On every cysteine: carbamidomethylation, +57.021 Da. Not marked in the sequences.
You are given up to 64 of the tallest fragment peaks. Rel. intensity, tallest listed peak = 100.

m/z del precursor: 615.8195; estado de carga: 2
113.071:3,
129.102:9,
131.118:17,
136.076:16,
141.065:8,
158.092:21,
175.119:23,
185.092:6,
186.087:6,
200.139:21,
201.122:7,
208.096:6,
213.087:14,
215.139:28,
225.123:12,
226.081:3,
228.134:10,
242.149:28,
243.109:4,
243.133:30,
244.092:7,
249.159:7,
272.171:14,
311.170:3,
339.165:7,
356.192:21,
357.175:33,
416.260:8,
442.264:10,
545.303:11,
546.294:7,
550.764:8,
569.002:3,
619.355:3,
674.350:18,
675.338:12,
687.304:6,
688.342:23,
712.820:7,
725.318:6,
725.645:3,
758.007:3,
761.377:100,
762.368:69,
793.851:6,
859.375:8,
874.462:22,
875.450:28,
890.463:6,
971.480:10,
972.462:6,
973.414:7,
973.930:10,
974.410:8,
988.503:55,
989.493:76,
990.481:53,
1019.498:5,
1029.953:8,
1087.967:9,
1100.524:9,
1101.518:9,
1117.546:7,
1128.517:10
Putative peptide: LQN[Deamidated]ISEELQR (prob. 98%)
Chemical formula: C51H87N15O20 | Theoretical neutral mass: 1229.6252 Da | Matched intensity: 39% | Bonds covered: 8 of 9
Peak labels:
175.12	y1
416.26	y3
545.30	y4
674.35	y5
761.38	y6
874.46	y7
989.49	y8
1117.55	y9
242.15	b2
357.18	b3
158.09	y1-NH3
971.48	y8-H2O
972.46	y8-NH3
1100.52	y9-NH3
550.76	y9-NH3++
225.12	b2-NH3
339.17	b3-H2O

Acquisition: The analysed material came from Homo sapiens. The digest was prepared with trypsin. The method of fragmentation was HCD.